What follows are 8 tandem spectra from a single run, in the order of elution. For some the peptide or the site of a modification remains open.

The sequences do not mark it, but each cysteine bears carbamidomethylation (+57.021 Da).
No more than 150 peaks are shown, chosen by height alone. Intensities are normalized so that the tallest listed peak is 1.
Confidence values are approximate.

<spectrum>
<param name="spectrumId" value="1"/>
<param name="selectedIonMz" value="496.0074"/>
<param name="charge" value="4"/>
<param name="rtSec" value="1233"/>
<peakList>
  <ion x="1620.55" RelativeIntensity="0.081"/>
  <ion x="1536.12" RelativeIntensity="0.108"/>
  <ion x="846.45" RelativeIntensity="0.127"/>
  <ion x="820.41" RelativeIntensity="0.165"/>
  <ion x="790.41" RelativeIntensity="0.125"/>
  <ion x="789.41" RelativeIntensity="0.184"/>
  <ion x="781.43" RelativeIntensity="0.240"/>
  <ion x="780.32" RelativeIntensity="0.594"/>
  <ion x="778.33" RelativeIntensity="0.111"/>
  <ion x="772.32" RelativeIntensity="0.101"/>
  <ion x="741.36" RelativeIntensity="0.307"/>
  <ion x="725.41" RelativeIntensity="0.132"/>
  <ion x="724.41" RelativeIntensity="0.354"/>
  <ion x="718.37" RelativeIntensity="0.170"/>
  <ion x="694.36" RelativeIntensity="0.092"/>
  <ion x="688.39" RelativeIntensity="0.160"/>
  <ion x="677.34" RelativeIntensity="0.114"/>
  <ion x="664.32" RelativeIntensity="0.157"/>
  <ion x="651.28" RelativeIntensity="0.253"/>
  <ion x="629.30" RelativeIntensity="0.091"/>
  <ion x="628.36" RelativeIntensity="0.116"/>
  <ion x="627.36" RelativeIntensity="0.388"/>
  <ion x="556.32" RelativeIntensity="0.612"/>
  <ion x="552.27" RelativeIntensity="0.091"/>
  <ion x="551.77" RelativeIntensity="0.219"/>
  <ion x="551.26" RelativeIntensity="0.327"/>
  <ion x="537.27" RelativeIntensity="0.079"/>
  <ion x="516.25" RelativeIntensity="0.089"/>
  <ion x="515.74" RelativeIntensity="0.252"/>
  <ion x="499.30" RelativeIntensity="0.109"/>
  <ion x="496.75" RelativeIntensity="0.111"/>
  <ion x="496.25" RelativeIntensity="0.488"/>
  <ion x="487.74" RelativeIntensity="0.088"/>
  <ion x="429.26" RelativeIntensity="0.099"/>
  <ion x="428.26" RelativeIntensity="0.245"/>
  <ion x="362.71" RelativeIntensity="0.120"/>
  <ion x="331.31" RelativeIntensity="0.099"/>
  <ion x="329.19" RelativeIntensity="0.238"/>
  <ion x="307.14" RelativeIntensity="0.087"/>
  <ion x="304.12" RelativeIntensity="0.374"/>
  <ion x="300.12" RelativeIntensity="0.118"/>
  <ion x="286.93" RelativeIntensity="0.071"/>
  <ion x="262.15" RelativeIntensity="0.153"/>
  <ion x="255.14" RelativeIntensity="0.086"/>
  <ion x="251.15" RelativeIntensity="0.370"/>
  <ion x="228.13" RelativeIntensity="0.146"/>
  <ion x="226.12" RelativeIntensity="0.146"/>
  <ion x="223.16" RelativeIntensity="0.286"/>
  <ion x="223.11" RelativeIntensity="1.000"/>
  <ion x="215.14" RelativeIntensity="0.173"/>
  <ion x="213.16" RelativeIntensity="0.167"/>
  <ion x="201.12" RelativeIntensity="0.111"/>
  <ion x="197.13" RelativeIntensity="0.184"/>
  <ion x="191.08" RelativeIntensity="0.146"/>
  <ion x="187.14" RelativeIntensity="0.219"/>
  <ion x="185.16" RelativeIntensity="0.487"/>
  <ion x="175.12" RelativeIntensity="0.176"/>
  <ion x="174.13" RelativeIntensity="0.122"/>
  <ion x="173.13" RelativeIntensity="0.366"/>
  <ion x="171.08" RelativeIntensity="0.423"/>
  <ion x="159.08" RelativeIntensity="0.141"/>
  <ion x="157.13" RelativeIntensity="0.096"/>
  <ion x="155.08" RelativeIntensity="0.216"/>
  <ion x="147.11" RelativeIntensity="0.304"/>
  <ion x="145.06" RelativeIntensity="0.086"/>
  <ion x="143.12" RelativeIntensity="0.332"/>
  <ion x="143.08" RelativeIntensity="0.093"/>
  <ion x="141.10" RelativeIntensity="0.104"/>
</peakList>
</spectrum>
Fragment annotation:
175.12  y1
329.19  y3
428.26  y4
499.30  y5
556.32  y6
627.36  y7
724.41  y8
362.71  y8(2+)
781.43  y9
651.28  b6
515.74  b11(2+)
551.26  b12(2+)
629.30  b14(2+)
255.14  y2-NH3
226.12  internal GPA
228.13  internal GAV
516.25  b11(2+) M+1
551.77  b12(2+) M+1
552.27  b12(2+) M+2
Sequence: HGNRGEPGPAGAVGPAGAVGPR (secure, 99%)

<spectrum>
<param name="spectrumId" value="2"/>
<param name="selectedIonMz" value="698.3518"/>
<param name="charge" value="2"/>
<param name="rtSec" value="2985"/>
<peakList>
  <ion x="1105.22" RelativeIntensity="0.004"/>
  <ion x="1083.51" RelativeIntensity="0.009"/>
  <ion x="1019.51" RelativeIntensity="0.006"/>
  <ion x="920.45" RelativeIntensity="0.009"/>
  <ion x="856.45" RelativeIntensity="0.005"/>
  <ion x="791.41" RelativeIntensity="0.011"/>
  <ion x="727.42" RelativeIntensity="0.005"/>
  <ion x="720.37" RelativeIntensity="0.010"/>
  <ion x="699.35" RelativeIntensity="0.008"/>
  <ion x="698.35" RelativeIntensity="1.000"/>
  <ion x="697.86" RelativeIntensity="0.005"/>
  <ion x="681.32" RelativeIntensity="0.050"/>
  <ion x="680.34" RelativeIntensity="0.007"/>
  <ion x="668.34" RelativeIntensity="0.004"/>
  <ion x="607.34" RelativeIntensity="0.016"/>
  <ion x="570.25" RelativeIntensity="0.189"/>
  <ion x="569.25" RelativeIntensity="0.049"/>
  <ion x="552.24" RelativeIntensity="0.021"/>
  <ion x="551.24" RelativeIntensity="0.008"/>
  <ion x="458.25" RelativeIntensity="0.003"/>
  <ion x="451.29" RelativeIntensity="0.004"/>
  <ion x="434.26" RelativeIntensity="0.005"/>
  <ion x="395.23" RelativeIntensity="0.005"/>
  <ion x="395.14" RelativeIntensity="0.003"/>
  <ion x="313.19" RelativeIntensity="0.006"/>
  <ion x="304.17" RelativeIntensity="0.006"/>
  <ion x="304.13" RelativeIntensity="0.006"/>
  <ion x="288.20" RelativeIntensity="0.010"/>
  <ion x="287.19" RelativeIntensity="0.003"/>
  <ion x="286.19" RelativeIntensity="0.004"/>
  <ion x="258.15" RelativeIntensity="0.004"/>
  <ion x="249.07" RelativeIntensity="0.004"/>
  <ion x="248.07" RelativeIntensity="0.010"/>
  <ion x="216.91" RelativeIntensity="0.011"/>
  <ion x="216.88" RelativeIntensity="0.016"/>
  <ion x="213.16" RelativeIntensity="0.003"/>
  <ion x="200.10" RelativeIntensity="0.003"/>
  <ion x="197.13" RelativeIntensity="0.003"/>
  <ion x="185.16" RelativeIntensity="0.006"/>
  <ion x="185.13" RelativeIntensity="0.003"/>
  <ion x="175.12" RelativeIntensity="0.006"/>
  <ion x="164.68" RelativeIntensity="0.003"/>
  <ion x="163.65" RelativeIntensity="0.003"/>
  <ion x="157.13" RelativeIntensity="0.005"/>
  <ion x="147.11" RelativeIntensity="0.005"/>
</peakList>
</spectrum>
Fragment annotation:
175.12  y1
288.20  y2
720.37  y6
791.41  y7
920.45  y8
1083.51  y9
185.13  b2
313.19  b3
157.13  a2
698.35  precursor(2+)
Sequence: LAQYEAGLM[+15.9949]DLR (probable, 90%)

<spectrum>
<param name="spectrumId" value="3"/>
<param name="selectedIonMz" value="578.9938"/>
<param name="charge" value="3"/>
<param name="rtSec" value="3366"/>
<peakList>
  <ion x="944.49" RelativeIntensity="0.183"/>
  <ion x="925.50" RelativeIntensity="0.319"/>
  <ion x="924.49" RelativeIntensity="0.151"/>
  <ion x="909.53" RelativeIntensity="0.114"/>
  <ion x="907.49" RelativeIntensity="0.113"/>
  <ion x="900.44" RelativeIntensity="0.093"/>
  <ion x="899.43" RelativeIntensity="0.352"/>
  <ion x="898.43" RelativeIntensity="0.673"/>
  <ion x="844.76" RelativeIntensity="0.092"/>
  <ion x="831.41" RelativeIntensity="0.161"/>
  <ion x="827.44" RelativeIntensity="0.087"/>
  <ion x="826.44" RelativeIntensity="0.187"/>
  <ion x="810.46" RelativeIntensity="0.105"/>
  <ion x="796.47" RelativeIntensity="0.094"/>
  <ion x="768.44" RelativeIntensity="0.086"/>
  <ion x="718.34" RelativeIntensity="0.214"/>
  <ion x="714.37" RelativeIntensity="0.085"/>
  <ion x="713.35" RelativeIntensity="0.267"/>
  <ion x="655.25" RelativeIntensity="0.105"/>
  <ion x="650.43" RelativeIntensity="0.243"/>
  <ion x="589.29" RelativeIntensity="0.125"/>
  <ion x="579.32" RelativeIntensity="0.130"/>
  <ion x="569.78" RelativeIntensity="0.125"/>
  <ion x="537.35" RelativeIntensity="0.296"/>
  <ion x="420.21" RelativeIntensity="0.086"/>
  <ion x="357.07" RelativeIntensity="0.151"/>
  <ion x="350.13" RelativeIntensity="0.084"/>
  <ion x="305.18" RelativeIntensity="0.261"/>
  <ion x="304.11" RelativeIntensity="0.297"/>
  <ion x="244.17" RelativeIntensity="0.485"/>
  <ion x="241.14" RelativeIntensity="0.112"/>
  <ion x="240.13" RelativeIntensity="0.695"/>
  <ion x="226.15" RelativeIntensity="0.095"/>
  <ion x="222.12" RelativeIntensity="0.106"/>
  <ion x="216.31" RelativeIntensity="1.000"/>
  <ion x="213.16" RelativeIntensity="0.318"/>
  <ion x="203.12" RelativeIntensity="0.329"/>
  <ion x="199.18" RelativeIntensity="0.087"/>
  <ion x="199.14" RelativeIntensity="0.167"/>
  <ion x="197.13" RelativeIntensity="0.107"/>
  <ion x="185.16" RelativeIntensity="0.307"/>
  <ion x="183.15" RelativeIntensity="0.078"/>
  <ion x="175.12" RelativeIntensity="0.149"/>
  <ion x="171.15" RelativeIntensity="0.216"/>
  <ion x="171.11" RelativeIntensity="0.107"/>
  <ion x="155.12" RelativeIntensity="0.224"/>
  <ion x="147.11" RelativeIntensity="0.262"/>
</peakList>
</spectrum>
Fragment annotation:
147.11  y1
305.18  y3
420.21  y4
713.35  y7
826.44  y8
925.50  y9
537.35  b5
650.43  b6
810.46  b7
909.53  b8
907.49  y9-H2O
827.44  y8 M+1
Sequence: LRAPVICVLGHVDTGK (secure, 99%)

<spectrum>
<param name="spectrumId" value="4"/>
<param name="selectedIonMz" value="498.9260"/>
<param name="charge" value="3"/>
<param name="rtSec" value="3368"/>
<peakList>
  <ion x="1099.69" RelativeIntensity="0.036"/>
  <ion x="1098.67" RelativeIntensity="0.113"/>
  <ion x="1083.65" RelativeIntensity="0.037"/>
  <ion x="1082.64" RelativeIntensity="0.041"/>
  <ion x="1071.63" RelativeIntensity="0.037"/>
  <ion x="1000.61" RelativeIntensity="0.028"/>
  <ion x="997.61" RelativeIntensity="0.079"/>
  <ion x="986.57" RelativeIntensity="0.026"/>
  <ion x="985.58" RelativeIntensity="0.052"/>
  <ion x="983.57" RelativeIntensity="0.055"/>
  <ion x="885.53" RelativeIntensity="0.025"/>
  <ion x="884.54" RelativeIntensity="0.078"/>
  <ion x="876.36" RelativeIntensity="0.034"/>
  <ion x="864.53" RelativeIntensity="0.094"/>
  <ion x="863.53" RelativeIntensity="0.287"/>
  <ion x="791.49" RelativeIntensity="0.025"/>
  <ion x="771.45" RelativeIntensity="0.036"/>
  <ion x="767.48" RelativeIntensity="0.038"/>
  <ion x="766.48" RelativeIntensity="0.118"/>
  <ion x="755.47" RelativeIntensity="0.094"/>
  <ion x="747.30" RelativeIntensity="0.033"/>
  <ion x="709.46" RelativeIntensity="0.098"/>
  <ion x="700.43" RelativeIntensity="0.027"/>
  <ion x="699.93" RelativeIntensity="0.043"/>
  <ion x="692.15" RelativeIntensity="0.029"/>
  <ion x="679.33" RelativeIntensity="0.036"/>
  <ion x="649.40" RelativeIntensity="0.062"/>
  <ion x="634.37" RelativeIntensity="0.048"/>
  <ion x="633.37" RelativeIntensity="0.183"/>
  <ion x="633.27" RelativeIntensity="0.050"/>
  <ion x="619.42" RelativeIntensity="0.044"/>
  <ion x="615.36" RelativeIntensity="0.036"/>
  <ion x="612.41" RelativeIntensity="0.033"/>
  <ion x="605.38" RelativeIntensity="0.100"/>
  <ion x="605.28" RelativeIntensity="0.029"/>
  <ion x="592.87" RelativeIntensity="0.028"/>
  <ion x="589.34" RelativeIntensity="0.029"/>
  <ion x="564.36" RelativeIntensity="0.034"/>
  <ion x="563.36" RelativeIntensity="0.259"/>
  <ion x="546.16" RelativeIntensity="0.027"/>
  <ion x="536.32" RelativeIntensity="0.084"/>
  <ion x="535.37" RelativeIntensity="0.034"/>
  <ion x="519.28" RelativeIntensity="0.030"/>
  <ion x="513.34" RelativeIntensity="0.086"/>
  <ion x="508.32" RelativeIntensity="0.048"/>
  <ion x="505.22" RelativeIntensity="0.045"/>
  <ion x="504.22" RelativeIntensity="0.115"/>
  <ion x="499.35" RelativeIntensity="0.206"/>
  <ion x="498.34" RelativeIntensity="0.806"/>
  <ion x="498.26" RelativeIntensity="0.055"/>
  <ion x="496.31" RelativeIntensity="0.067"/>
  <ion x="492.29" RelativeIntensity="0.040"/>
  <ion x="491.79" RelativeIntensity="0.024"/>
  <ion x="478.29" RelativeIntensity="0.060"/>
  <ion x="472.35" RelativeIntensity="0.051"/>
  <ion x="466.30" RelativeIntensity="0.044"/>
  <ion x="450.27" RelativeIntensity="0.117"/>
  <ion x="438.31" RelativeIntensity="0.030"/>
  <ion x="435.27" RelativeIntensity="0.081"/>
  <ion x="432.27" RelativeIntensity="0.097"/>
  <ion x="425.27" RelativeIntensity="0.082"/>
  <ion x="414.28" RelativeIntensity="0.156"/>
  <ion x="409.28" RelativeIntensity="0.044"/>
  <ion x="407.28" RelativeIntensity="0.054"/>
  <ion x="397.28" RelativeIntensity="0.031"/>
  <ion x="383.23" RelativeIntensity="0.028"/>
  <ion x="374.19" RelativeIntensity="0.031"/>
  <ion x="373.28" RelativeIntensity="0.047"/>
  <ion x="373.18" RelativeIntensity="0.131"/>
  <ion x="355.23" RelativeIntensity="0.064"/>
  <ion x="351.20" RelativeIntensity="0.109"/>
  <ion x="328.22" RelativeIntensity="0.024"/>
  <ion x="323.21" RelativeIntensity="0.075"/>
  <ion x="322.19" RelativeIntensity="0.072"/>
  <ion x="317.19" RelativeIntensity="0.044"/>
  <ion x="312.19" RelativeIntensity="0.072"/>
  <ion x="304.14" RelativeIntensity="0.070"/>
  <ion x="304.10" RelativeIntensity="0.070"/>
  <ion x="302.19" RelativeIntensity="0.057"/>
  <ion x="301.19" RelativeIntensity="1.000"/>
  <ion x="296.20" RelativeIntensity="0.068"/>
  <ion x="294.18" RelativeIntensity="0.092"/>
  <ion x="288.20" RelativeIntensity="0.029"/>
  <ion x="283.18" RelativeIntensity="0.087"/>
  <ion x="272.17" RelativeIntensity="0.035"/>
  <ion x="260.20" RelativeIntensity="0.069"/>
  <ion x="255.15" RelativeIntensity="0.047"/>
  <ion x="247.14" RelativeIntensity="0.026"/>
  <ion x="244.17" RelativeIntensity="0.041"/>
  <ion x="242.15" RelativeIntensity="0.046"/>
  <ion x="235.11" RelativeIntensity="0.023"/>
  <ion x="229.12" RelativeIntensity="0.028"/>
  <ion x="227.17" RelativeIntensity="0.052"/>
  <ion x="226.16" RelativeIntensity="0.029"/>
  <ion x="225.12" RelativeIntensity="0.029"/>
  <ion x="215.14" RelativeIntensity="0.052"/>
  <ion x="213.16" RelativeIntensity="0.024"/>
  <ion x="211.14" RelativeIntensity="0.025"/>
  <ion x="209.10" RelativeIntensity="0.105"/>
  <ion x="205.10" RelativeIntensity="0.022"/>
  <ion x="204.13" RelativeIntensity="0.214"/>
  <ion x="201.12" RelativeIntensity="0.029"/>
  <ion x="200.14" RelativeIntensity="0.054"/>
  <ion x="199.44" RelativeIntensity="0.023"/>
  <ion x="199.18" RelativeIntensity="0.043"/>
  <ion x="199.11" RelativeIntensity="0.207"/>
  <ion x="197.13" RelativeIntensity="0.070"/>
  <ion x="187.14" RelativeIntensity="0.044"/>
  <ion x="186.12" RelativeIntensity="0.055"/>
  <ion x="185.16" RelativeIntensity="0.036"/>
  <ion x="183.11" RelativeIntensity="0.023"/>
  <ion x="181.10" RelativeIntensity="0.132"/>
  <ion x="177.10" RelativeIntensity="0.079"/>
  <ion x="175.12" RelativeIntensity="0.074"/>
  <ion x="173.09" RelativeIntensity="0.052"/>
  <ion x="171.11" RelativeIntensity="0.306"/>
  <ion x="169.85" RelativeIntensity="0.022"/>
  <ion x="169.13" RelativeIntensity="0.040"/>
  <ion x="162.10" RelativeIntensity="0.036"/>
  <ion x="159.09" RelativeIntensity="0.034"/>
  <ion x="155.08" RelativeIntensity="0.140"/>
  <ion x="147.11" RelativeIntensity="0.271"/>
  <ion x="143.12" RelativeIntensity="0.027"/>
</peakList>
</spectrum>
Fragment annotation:
147.11  y1
260.20  y2
373.28  y3
187.14  y3(2+)
472.35  y4
619.42  y5
373.18  b3
504.22  b4
633.27  b5
747.30  b6
876.36  b7
374.19  b3 M+1
505.22  b4 M+1
Sequence: RTDMENEFVIIK (probable, 90%)

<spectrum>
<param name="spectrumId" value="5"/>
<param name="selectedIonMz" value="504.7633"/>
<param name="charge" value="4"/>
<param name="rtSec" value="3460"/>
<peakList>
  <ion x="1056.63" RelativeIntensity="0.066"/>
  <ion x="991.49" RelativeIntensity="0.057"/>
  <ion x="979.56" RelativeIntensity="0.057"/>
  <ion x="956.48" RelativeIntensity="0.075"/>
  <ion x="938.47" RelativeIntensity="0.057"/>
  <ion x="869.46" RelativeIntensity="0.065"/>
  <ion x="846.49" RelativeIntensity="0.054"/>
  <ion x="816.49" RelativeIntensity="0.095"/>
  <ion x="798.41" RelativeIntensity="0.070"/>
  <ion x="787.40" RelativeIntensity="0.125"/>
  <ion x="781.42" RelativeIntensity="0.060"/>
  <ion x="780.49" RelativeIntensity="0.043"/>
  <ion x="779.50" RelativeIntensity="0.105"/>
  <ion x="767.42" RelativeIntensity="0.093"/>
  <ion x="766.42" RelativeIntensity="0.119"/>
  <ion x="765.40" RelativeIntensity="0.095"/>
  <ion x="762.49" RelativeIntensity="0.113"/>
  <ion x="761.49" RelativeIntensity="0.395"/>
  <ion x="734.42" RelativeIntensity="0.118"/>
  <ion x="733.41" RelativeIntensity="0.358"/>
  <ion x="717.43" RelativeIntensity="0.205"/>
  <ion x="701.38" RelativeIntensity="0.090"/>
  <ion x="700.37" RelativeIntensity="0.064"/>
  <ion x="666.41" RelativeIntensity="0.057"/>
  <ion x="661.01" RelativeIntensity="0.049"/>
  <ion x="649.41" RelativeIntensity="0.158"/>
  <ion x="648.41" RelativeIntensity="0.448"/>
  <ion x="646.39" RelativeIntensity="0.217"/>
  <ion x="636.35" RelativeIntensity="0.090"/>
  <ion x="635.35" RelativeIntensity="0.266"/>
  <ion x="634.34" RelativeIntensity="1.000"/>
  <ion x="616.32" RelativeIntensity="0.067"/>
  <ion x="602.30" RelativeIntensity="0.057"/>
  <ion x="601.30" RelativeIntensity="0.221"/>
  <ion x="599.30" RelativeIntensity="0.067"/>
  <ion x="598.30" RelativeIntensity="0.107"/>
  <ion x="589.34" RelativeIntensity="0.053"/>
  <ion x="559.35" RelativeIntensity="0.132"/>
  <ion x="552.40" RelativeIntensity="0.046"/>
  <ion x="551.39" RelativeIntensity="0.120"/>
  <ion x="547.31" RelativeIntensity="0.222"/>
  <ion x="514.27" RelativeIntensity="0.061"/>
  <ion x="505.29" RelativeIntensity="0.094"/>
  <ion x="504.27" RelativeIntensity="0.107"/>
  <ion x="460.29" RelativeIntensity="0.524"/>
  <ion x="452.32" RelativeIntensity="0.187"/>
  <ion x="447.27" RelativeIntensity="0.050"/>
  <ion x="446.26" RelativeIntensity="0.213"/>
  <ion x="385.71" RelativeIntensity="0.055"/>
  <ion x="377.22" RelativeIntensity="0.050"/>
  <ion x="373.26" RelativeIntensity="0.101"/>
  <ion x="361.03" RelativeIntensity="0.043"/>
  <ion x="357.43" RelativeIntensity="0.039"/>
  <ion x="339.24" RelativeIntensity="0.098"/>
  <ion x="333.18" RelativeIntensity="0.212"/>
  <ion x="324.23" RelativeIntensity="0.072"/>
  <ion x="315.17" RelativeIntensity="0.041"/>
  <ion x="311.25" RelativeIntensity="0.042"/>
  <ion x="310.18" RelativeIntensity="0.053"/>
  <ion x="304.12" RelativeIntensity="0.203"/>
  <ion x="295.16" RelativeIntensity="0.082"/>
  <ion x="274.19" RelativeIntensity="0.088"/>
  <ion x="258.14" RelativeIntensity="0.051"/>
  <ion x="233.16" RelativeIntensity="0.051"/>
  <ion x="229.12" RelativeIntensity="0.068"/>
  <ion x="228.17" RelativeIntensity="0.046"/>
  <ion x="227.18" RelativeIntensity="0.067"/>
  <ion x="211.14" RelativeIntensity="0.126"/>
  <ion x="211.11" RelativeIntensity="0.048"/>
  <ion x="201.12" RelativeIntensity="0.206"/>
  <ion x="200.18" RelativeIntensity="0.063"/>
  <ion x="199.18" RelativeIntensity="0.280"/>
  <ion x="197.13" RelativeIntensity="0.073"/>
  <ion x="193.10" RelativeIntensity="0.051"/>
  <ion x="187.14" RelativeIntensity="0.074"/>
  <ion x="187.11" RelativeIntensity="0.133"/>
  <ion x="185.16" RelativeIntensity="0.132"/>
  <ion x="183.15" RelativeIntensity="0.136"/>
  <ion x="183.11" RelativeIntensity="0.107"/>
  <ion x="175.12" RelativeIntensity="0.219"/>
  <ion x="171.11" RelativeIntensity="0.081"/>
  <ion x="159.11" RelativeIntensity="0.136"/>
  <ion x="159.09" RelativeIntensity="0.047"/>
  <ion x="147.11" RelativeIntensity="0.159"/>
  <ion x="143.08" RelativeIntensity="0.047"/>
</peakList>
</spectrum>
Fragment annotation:
175.12  y1
377.22  y3
514.27  y4
601.30  y5
700.37  y6
787.40  y7
991.49  y9
227.18  b2
765.40  b7
199.18  a2
200.18  a2 M+1
602.30  y5 M+1
Sequence: LLQEHGSIFGFSVSHTTR (probable, 90%)
Probable second peptide in the scan: LGIDHYVASVSVVR (3+, m/z 505.62): b2 171.11, y2 274.19, y3 373.26, y4 460.29, y5 559.35, y6 646.39, y7 717.43, b7 798.41, y8 816.49, b8 869.46, b9 956.48, y9 979.56

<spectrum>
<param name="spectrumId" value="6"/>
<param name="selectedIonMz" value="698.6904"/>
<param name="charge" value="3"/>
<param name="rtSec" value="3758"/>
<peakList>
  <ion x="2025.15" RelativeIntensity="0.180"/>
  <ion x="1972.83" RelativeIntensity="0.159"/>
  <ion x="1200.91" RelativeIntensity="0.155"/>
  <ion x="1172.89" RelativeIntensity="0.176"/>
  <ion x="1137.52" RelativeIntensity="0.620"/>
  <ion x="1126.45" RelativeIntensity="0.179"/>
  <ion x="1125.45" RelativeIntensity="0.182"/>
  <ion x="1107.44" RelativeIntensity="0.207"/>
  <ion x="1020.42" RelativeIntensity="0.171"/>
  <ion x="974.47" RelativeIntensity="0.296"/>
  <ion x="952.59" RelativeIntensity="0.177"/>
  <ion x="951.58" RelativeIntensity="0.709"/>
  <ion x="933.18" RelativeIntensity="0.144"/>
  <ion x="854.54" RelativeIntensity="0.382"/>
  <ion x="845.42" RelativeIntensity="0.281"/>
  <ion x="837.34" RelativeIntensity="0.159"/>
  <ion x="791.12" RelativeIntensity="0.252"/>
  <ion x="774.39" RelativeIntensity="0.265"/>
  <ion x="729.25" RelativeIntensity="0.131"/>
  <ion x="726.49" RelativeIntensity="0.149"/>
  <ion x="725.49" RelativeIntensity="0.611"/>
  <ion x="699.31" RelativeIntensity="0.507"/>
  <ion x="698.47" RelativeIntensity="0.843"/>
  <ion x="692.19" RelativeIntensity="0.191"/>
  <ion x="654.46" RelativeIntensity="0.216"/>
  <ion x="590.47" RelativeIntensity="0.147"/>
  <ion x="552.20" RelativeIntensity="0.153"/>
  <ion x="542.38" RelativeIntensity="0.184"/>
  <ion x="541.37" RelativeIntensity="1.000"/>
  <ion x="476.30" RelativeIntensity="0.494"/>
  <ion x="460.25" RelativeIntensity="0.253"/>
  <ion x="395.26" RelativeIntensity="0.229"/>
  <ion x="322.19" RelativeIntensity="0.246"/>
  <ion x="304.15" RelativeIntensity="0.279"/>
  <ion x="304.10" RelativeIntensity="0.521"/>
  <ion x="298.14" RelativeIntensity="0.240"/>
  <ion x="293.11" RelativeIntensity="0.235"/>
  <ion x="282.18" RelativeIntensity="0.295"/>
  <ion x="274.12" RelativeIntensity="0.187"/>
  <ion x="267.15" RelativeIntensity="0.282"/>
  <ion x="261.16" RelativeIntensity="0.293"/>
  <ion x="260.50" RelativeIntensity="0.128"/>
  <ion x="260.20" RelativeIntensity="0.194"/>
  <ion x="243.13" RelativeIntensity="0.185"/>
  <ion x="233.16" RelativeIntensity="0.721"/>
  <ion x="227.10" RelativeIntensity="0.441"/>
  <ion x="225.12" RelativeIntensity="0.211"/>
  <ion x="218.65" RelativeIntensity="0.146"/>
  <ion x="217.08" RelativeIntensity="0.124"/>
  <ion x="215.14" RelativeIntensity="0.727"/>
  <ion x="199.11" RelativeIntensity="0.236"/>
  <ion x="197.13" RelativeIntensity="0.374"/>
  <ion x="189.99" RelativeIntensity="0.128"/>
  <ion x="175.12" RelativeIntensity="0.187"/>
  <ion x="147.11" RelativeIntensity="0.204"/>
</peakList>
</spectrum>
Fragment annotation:
147.11  y1
260.20  y2
541.37  y5
654.46  y6
725.49  y7
854.54  y8
951.58  y9
476.30  y9(2+)
243.13  b2
974.47  b19(2+)
225.12  b2-H2O
1125.45  b11-H2O
215.14  a2
282.18  internal ALP
298.14  internal PEA
395.26  internal LPAL
542.38  y5 M+1
726.49  y7 M+1
952.59  y9 M+1
Sequence: ELESMHQGGSSPEALPALLK (probable, 90%)

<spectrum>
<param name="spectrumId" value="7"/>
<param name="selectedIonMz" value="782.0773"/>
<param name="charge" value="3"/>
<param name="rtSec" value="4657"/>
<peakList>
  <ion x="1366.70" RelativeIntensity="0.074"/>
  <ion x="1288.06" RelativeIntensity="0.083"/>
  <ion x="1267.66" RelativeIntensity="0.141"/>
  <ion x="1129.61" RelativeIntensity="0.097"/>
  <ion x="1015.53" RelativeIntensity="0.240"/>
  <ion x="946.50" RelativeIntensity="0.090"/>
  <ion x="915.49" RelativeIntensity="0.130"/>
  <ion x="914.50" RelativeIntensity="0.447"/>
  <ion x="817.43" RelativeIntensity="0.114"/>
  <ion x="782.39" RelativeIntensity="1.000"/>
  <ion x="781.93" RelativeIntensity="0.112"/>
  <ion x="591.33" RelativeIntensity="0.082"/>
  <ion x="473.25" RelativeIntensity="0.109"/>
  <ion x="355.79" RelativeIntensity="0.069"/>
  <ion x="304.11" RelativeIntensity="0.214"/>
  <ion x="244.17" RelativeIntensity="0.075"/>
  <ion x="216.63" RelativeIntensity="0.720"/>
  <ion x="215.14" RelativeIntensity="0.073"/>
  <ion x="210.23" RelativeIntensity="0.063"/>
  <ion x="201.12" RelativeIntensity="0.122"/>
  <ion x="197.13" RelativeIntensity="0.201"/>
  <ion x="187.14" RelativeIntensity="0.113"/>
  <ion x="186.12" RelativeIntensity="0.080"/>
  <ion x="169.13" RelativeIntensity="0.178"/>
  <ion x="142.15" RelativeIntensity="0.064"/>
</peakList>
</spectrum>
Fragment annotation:
817.43  y7
914.50  y8
1015.53  y9
186.12  b2
473.25  b4
Sequence: GKWTPSPVDFTITPDTLQNVK (probable, 90%)

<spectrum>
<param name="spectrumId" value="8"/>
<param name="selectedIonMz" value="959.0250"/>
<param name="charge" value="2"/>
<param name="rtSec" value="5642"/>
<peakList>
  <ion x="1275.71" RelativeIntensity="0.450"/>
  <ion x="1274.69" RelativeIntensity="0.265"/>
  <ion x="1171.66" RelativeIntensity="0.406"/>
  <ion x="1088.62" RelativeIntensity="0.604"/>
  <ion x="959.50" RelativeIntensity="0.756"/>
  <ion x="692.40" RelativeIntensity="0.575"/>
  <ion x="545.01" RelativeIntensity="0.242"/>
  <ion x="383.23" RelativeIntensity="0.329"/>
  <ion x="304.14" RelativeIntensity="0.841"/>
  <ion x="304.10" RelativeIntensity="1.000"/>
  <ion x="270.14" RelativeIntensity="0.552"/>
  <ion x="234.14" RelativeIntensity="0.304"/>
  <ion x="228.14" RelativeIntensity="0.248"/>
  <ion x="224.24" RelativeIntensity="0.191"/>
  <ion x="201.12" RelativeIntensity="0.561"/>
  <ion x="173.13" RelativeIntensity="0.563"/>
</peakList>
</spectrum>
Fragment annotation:
234.14  y2
1088.62  y11
1274.69  y12
201.12  b2
270.14  b3-H2O
383.23  b4-H2O
173.13  a2
228.14  internal IN
Sequence: SISINQWGSQLGLSVLSK (uncertain, 60%)

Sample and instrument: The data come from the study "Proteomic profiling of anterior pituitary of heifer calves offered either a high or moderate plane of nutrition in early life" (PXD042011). Sample from Bos taurus. Conditions of this sample: material: anterior pituitary; time: 21 weeks of age. Digestion was done with trypsin. MS2 spectra: HCD, acquired on Q Exactive HF.